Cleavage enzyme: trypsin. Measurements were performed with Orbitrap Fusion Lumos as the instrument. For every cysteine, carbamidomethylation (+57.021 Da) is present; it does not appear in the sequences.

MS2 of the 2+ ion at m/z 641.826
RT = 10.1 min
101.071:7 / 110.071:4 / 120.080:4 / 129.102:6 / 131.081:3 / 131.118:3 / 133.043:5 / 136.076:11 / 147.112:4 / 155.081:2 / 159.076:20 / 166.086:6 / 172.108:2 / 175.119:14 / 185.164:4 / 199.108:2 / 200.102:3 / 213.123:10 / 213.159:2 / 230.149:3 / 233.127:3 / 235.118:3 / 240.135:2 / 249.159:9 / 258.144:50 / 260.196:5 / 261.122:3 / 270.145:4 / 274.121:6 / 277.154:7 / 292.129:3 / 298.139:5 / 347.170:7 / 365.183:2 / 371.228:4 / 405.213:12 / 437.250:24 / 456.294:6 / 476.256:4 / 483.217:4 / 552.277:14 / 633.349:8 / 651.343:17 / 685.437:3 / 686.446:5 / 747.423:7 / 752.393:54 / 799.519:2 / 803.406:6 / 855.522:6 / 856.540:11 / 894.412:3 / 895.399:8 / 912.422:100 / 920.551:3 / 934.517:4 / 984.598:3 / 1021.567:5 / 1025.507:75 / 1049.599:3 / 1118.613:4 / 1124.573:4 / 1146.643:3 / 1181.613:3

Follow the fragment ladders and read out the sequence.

For precursor m/z 641.826 and charge 2+: neutral mass 1281.637 Da.

Take water plus a proton (19.018) as the start and read the y series from the C-terminus:
y1 175.119: +156.101 = R
y3 437.250: +262.131 = a gap, perhaps V + Y
y4 552.277: +115.027 = D
y5 651.343: +99.066 = V
y6 752.393: +101.050 = T
y7 912.422: +160.029 = C(+57.02)
y8 1025.507: +113.085 = L/I
y9 1124.573: +99.066 = V
Subtracting the last y ion from MH+: 158.07 = a gap, perhaps A + S, or G + T

b series read N-terminus first; origin at a proton (1.007):
b2 159.076: +158.069 = a gap, perhaps A + S, or G + T
b3 258.144: +99.068 = V
b4 371.228: +113.084 = L/I

Putting the steps together: [gap 158.069]VLCTVD[gap 262.131]R. This is not a full sequence. L = Leu or Ile.

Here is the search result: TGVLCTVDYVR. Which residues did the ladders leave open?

Gap 158.069 -> TG (158.069)
Gap 262.131 -> YV (262.132)
The whole peptide comes to 1281.639 Da, against 1281.637 measured.

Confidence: secure
Peak annotations: y1 at 175.119; y3 at 437.250; y4 at 552.277; y5 at 651.343; y6 at 752.393; y7 at 912.422; y8 at 1025.507; y9 at 1124.573; b2 at 159.076; b3 at 258.144; b4 at 371.228; y7-H2O at 894.412; y7-NH3 at 895.399; b3-H2O at 240.135; a2 at 131.081; a3 at 230.149; internal VL-CO at 185.164; internal VL at 213.159; internal LC at 274.121; C(cam) immonium at 133.043; Y immonium at 136.076